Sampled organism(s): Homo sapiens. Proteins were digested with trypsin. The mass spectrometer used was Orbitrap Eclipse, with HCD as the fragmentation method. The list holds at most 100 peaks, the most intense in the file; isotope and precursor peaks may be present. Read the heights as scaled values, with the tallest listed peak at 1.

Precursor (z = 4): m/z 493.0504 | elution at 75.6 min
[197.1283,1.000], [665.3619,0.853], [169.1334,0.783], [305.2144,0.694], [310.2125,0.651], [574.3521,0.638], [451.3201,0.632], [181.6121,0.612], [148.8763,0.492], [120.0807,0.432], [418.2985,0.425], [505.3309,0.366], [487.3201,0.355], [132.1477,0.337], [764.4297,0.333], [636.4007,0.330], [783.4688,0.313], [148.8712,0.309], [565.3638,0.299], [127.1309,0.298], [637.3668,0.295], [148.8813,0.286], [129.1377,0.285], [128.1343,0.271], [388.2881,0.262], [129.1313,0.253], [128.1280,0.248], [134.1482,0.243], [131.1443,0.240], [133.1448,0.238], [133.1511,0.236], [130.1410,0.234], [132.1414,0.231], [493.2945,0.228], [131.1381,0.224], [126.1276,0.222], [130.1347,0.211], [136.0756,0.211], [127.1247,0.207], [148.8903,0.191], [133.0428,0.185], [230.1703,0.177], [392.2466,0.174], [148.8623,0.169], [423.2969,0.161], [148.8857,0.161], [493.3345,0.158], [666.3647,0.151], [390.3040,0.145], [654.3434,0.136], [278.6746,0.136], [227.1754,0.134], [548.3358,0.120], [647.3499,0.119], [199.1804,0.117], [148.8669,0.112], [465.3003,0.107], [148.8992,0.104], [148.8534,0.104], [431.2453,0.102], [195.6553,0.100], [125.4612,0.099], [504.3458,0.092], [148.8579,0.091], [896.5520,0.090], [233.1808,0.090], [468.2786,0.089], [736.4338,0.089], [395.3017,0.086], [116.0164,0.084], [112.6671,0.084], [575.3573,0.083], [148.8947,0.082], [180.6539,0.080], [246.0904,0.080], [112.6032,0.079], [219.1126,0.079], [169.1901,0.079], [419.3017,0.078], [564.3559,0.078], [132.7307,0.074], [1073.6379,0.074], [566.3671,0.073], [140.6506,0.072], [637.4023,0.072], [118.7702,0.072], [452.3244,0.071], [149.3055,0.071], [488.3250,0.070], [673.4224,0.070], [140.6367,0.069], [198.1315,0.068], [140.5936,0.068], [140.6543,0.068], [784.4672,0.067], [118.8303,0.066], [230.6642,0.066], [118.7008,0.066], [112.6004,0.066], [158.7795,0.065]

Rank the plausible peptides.
#1 (+304.21)-LSC(+57.02)VPVLIFANK(+304.21)	0.99

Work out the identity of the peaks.
y1 451.3201; y2 565.3638; y3 636.4007; y4 783.4688; y5 896.5520; b1 418.2985; b2 505.3309; b3 665.3619; b4 764.4297; b7 1073.6379; y2-NH3 548.3358; b2-H2O 487.3201; b3-H2O 647.3499; a1 390.3040; a3 637.3668; a4 736.4338; internal PVL 310.2125; internal PVLI 423.2969; F immonium 120.0807; C(cam) immonium 133.0428; intact tag 305.2144; reporter 126.1276; reporter 127.1247; reporter 127.1309; reporter 128.1280; reporter 128.1343; reporter 129.1313; reporter 129.1377; reporter 130.1347; reporter 130.1410; reporter 131.1381; reporter 131.1443; reporter 132.1414; reporter 132.1477; reporter 133.1448; reporter 133.1511; reporter 134.1482; b1 13C 419.3017; y1 13C 452.3244; b2-H2O 13C 488.3250; y2 13C 566.3671; y3 13C 637.4023; b3 13C 666.3647; y4 13C 784.4672